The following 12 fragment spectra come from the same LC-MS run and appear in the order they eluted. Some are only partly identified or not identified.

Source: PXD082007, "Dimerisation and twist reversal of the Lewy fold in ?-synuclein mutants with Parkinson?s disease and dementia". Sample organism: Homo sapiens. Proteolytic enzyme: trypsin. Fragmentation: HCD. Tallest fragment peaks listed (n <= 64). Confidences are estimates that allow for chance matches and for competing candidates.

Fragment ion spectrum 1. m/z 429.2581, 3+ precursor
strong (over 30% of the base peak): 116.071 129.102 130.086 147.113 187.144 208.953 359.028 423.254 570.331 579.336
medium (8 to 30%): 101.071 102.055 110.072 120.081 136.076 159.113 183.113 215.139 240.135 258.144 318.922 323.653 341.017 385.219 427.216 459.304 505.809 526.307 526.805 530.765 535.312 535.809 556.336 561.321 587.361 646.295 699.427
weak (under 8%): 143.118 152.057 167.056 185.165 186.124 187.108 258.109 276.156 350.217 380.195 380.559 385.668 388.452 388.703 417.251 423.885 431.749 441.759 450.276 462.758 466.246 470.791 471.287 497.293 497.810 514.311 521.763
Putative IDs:
1. TIEAGIGKNPRK selected as M+2	tentative
Matched peaks:
m/z 129.102: y(1)-H2O
m/z 187.144: a(2)
m/z 130.086: y(1)-NH3
m/z 147.113: y(1)
m/z 535.809: y(10) 2+ 13C
m/z 535.312: y(10) 2+
m/z 102.055: immonium E
m/z 526.805: y(10)-H2O 2+ 13C
m/z 699.427: y(6)
m/z 526.307: y(10)-H2O 2+
m/z 215.139: b(2)
m/z 470.791: y(9) 2+
m/z 350.217: y(6) 2+
m/z 514.311: y(4)

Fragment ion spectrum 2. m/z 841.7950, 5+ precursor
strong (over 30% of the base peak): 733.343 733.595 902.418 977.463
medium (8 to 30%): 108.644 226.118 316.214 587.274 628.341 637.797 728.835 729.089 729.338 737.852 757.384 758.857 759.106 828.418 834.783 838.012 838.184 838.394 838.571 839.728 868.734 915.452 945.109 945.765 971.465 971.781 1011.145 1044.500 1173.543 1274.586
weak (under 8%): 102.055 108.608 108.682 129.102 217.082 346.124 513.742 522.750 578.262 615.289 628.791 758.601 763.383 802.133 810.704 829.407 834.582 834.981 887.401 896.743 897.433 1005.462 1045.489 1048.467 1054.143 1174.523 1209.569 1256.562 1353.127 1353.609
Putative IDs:
1. TDRVGVEASEETPQTSSSSARPGTPSDHQSQEASQFERK selected as M+1	fairly confident
Matched peaks:
m/z 977.463: y(27) 3+
m/z 902.418: y(25) 3+
m/z 1274.586: b(12)
m/z 838.184: precursor-NH3 5+
m/z 828.418: b(8)
m/z 729.338: y(12)-NH3 2+
m/z 637.797: b(12) 2+
m/z 1173.543: b(11)
m/z 945.109: y(26) 3+
m/z 1044.500: b(10)
m/z 226.118: PQ internal
m/z 757.384: b(7)
m/z 868.734: y(24) 3+
m/z 1011.145: y(28) 3+
m/z 737.852: y(12) 2+
m/z 915.452: b(9)
m/z 628.341: b(6)
m/z 587.274: b(11) 2+
m/z 839.728: y(23) 3+
m/z 513.742: b(10)-H2O 2+
m/z 129.102: y(1)-H2O
m/z 102.055: immonium E
m/z 1054.143: y(29) 3+
m/z 1256.562: b(12)-H2O
m/z 1353.609: b(13)-H2O
m/z 628.791: b(12)-H2O 2+
m/z 522.750: b(10) 2+
m/z 1209.569: y(10)
m/z 217.082: b(2)
m/z 578.262: b(11)-H2O 2+
m/z 346.124: SEE internal
m/z 897.433: b(9)-H2O
m/z 810.704: y(22) 3+
m/z 887.401: y(15) 2+
m/z 1353.127: y(25) 2+

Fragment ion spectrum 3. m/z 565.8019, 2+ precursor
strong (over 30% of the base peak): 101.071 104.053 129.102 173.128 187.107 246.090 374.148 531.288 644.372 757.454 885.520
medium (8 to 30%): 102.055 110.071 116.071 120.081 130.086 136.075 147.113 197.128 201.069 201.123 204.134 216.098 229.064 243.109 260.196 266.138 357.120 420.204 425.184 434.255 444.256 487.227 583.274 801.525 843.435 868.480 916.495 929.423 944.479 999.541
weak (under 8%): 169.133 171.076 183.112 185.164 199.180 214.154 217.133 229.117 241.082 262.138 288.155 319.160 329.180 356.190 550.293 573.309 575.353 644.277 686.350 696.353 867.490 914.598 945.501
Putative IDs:
1. MNQLLSRTPA	confident
Matched peaks:
m/z 644.372: y(6)
m/z 531.288: y(5)
m/z 757.454: y(7)
m/z 187.107: y(2)
m/z 173.128: LS-CO internal
m/z 104.053: immonium M
m/z 374.148: b(3)
m/z 246.090: b(2)
m/z 885.520: y(8)
m/z 101.071: immonium Q
m/z 434.255: y(8)-H2O 2+
m/z 243.109: NQ internal
m/z 201.123: LS internal
m/z 229.064: b(2)-NH3
m/z 868.480: y(8)-NH3
m/z 357.120: b(3)-NH3
m/z 444.256: y(4)
m/z 487.227: b(4)
m/z 288.155: y(3)
m/z 356.190: NQL internal
m/z 183.112: LS-H2O internal

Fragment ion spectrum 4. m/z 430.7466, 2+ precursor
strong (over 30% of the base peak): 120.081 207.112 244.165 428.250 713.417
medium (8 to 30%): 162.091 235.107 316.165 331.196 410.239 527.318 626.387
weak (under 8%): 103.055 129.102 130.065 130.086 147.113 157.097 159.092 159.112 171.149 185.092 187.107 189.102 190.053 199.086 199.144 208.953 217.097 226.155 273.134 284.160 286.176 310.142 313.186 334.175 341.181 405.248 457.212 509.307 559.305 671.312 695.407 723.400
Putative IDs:
1. FSVVPSPK	confident
Matched peaks:
m/z 120.081: immonium F
m/z 428.250: y(4)
m/z 244.165: y(2)
m/z 207.112: a(2)
m/z 713.417: y(7)
m/z 626.387: y(6)
m/z 527.318: y(5)
m/z 410.239: y(4)-H2O
m/z 235.107: b(2)
m/z 316.165: b(3)-H2O
m/z 331.196: y(3)
m/z 217.097: b(2)-H2O
m/z 171.149: VV-CO internal
m/z 129.102: y(1)-H2O
m/z 185.092: PS internal
m/z 147.113: y(1)
m/z 226.155: y(2)-H2O
m/z 187.107: SV internal
m/z 334.175: b(3)
m/z 199.144: VV internal
m/z 695.407: y(7)-H2O
m/z 159.112: SV-CO internal
m/z 130.086: y(1)-NH3
m/z 286.176: SVV internal
m/z 313.186: y(3)-H2O
m/z 509.307: y(5)-H2O
m/z 284.160: VPS internal
m/z 157.097: PS-CO internal

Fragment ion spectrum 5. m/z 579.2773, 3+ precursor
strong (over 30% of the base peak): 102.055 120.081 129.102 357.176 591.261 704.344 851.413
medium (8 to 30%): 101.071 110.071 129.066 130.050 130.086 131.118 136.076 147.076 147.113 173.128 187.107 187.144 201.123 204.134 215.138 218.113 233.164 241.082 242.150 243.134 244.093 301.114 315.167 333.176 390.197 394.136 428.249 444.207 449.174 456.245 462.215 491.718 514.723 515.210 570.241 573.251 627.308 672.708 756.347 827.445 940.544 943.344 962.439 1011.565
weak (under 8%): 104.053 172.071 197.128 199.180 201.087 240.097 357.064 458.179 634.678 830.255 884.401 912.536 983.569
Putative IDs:
1. LQDVGNEQFLEEEGK selected as M+1	confident
Matched peaks:
m/z 120.081: immonium F
m/z 704.344: y(6)
m/z 851.413: y(7)
m/z 591.261: y(5)
m/z 129.102: y(1)-H2O
m/z 357.176: b(3)
m/z 102.055: immonium E
m/z 204.134: y(2)
m/z 242.150: b(2)
m/z 462.215: y(4)
m/z 573.251: y(5)-H2O
m/z 456.245: b(4)
m/z 101.071: immonium Q
m/z 627.308: b(6)
m/z 215.138: LE-CO internal
m/z 333.176: y(3)
m/z 147.113: y(1)
m/z 187.107: y(2)-NH3
m/z 243.134: LE internal
m/z 315.167: y(3)-H2O
m/z 130.086: y(1)-NH3
m/z 444.207: y(4)-H2O
m/z 962.439: y(8)-NH3
m/z 428.249: a(4)
m/z 756.347: b(7)
m/z 244.093: QD internal
m/z 301.114: GNE internal
m/z 172.071: GN internal
m/z 884.401: b(8)

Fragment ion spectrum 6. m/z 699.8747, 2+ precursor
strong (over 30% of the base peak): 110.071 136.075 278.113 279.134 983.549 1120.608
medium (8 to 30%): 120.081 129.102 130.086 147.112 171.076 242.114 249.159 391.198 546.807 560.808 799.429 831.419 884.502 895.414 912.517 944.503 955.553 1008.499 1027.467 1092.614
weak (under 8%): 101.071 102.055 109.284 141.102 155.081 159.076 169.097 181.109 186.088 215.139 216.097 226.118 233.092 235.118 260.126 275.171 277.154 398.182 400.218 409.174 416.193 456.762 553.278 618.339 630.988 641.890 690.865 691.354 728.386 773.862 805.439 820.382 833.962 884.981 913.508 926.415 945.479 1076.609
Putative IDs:
1. RITVEEALAHPY	tentative
Matched peaks:
m/z 279.134: y(2)
m/z 110.071: immonium H
m/z 983.549: b(9)
m/z 1120.608: b(10)
m/z 136.075: immonium Y
m/z 560.808: b(10) 2+
m/z 1092.614: a(10)
m/z 955.553: a(9)
m/z 912.517: b(8)
m/z 799.429: b(7)
m/z 416.193: y(3)
m/z 235.118: HP internal
m/z 691.354: precursor-NH3 2+
m/z 102.055: immonium E
m/z 398.182: y(3)-H2O
m/z 400.218: b(7) 2+
m/z 456.762: b(8) 2+
m/z 728.386: b(6)
m/z 215.139: IT internal
m/z 690.865: precursor-H2O 2+

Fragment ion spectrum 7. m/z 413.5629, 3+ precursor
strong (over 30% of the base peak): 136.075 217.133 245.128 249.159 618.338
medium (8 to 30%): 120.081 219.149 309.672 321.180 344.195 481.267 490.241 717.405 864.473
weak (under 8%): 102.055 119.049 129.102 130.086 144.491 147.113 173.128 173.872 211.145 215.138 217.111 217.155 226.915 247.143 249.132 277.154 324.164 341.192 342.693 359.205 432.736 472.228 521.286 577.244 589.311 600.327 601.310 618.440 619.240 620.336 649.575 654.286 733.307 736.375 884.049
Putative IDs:
1. YLPFVPSRMK selected as M+1	confident
Matched peaks:
m/z 136.075: immonium Y
m/z 618.338: y(5)
m/z 245.128: PF internal
m/z 249.159: a(2)
m/z 217.133: PF-CO internal
m/z 717.405: b(6)
m/z 864.473: y(7)
m/z 309.672: y(5) 2+
m/z 120.081: immonium F
m/z 344.195: PFV internal
m/z 321.180: y(8) 3+
m/z 219.149: FV-CO internal
m/z 481.267: y(8) 2+
m/z 277.154: b(2)
m/z 521.286: y(4)
m/z 359.205: y(6) 2+
m/z 620.336: b(5)
m/z 129.102: y(1)-H2O
m/z 601.310: y(5)-NH3
m/z 341.192: PSR internal
m/z 247.143: FV internal
m/z 600.327: y(5)-H2O
m/z 130.086: y(1)-NH3
m/z 147.113: y(1)
m/z 432.736: y(7) 2+
m/z 211.145: LP internal

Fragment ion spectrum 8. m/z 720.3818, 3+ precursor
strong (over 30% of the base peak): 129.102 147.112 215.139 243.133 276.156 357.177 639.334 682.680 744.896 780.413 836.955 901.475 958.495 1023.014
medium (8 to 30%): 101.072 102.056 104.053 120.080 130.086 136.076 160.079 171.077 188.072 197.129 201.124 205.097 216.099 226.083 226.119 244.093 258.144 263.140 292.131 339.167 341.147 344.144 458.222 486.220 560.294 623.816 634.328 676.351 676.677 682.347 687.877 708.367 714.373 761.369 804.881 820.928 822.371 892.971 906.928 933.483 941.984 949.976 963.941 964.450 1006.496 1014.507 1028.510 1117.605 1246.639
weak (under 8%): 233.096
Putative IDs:
1. LENELANKEAILRQMEEK selected as M+1	fairly confident
Matched peaks:
m/z 215.139: a(2)
m/z 958.495: y(16) 2+
m/z 836.955: y(14) 2+
m/z 780.413: y(13) 2+
m/z 243.133: b(2)
m/z 129.102: y(1)-H2O
m/z 639.334: y(16) 3+
m/z 147.112: y(1)
m/z 276.156: y(2)
m/z 744.896: y(12) 2+
m/z 901.475: y(15) 2+
m/z 357.177: b(3)
m/z 682.680: y(17) 3+ 13C
m/z 1023.014: y(17) 2+
m/z 949.976: y(16)-NH3 2+
m/z 244.093: EN internal
m/z 941.984: b(16) 2+
m/z 258.144: y(2)-H2O
m/z 130.086: y(1)-NH3
m/z 486.220: b(4)
m/z 623.816: y(10) 2+
m/z 1014.507: y(17)-NH3 2+
m/z 102.056: immonium E
m/z 1006.496: b(17) 2+
m/z 714.373: precursor-NH3 3+
m/z 1246.639: y(10)
m/z 1117.605: y(9)
m/z 892.971: y(15)-NH3 2+
m/z 216.099: EN-CO internal
m/z 933.483: y(7)
m/z 104.053: immonium M
m/z 687.877: y(11) 2+
m/z 682.347: y(17) 3+
m/z 458.222: a(4)
m/z 101.072: immonium Q
m/z 226.083: EN-H2O internal
m/z 339.167: b(3)-H2O

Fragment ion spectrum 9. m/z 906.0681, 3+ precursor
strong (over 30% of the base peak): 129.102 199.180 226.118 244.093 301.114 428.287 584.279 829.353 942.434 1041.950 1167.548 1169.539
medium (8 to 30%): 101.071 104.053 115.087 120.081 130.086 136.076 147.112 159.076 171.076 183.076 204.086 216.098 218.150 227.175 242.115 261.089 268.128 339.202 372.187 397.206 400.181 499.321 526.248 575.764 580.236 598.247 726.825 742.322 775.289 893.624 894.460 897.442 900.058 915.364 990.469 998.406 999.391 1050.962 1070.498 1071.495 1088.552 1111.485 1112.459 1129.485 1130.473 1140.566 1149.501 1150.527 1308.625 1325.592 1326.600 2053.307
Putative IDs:
1. NEGVAGSPC[Carbamidomethyl]GSLMEGTPQISSEESYK selected as M+2	fairly confident
Matched peaks:
m/z 1167.548: y(10)
m/z 584.279: y(10) 2+
m/z 244.093: b(2)
m/z 226.118: PQ internal
m/z 829.353: y(7)
m/z 301.114: b(3)
m/z 942.434: y(8)
m/z 129.102: y(1)-H2O
m/z 1041.950: y(19)-NH3 2+
m/z 216.098: a(2)
m/z 400.181: b(4)
m/z 147.112: y(1)
m/z 136.076: immonium Y
m/z 742.322: y(6)
m/z 1071.495: y(9) 13C
m/z 575.764: y(10)-NH3 2+
m/z 339.202: PQI internal
m/z 372.187: a(4)
m/z 526.248: y(4)
m/z 261.089: ME internal
m/z 598.247: b(7)-NH3
m/z 104.053: immonium M
m/z 1070.498: y(9)
m/z 1129.485: b(12)
m/z 1112.459: b(12)-NH3
m/z 159.076: GT internal
m/z 397.206: y(3)
m/z 101.071: immonium Q
m/z 1149.501: y(22)-NH3 2+
m/z 1150.527: y(10)-NH3
m/z 1111.485: b(12)-H2O
m/z 130.086: y(1)-NH3

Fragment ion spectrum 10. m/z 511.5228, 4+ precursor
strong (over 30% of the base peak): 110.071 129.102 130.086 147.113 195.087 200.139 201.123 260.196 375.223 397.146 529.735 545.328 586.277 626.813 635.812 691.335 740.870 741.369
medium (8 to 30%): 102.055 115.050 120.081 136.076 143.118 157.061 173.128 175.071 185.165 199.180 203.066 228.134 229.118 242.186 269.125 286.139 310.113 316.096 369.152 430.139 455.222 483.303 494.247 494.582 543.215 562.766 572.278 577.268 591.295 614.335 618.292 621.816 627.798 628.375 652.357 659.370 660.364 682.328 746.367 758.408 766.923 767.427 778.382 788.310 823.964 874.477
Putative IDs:
1. SN[Deamidated]GHIYDNRIVLNGIDLK selected as M+1	fairly confident
Matched peaks:
m/z 260.196: y(2)
m/z 635.812: b(11) 2+
m/z 586.277: b(10) 2+
m/z 529.735: b(9) 2+
m/z 147.113: y(1)
m/z 129.102: y(1)-H2O
m/z 375.223: y(3)
m/z 545.328: y(5)
m/z 110.071: immonium H
m/z 200.139: LN-CO internal
m/z 397.146: b(4)
m/z 130.086: y(1)-NH3
m/z 201.123: ID-CO internal
m/z 195.087: GH internal
m/z 310.113: N[Deamidated]GH internal
m/z 659.370: y(6)
m/z 369.152: a(4)
m/z 229.118: ID internal
m/z 136.076: immonium Y
m/z 175.071: a(2)
m/z 286.139: GID internal
m/z 228.134: LN internal
m/z 767.427: y(13) 2+ 13C
m/z 242.186: y(2)-H2O
m/z 766.923: y(13) 2+
m/z 577.268: b(10)-H2O 2+
m/z 758.408: y(13)-NH3 2+
m/z 483.303: NRIV internal
m/z 203.066: b(2)

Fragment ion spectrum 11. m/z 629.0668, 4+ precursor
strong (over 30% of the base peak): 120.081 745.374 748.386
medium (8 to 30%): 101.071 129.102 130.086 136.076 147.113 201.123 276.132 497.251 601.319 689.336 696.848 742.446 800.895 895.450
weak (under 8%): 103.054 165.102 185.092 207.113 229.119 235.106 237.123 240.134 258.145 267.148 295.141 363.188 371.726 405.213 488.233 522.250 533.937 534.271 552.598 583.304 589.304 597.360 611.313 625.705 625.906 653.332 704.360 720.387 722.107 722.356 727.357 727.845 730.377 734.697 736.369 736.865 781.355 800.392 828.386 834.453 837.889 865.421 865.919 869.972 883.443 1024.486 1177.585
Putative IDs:
1. KETEIFFQPSQGYRPPPFSEK selected as M+1	fairly confident
Matched peaks:
m/z 120.081: immonium F
m/z 745.374: y(13) 2+
m/z 748.386: b(6)
m/z 800.895: y(14)-NH3 2+
m/z 601.319: b(5)
m/z 129.102: y(1)-H2O
m/z 147.113: y(1)
m/z 101.071: immonium Q
m/z 136.076: immonium Y
m/z 895.450: b(7)
m/z 696.848: b(12) 2+
m/z 276.132: FQ internal
m/z 497.251: y(13) 3+
m/z 689.336: PSQGYR internal
m/z 130.086: y(1)-NH3
m/z 800.392: y(14)-H2O 2+
m/z 653.332: y(11) 2+
m/z 258.145: b(2)
m/z 736.865: y(13)-NH3 2+
m/z 736.369: y(13)-H2O 2+
m/z 185.092: PS internal
m/z 207.113: FS-CO internal
m/z 363.188: y(3)
m/z 730.377: b(6)-H2O
m/z 488.233: b(4)
m/z 720.387: a(6)
m/z 235.106: FS internal
m/z 583.304: b(5)-H2O
m/z 589.304: y(10) 2+
m/z 704.360: y(6)
m/z 240.134: b(2)-H2O

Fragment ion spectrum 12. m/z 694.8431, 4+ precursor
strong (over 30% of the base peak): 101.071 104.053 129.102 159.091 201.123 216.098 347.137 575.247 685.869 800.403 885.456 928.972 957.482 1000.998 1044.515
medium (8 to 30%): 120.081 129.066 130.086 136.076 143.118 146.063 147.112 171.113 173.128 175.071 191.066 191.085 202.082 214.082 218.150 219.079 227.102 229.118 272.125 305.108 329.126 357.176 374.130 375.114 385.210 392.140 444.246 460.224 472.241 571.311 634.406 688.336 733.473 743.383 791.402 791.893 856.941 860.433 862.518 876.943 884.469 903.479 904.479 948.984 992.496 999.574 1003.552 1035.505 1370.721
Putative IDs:
1. MSQIDISSGSGLNDGQWHEVRFLAK selected as M+1	confident
Matched peaks:
m/z 800.403: y(13) 2+
m/z 885.456: y(15) 2+
m/z 685.869: y(11) 2+
m/z 201.123: y(2)-NH3
m/z 957.482: y(17) 2+
m/z 101.071: immonium Q
m/z 104.053: immonium M
m/z 575.247: b(5)
m/z 1044.515: y(19) 2+
m/z 1000.998: y(18) 2+
m/z 129.102: y(1)-H2O
m/z 928.972: y(16) 2+
m/z 216.098: SQ internal
m/z 347.137: b(3)
m/z 159.091: immonium W
m/z 743.383: y(12) 2+
m/z 229.118: ID internal
m/z 329.126: b(3)-H2O
m/z 143.118: GL-CO internal
m/z 191.085: a(2)
m/z 202.082: GSG internal
m/z 688.336: b(6)
m/z 147.112: y(1)
m/z 999.574: y(8)
m/z 219.079: b(2)
m/z 856.941: y(14) 2+
m/z 1035.505: y(19)-H2O 2+
m/z 791.893: y(13)-NH3 2+
m/z 218.150: y(2)
m/z 120.081: immonium F
m/z 862.518: y(7)
m/z 992.496: y(18)-NH3 2+
m/z 460.224: b(4)
m/z 634.406: y(5)
m/z 357.176: QID internal
m/z 175.071: SS internal
m/z 1370.721: y(11)
m/z 876.943: y(15)-NH3 2+
m/z 130.086: y(1)-NH3
m/z 171.113: GL internal
m/z 791.402: y(13)-H2O 2+
m/z 733.473: y(6)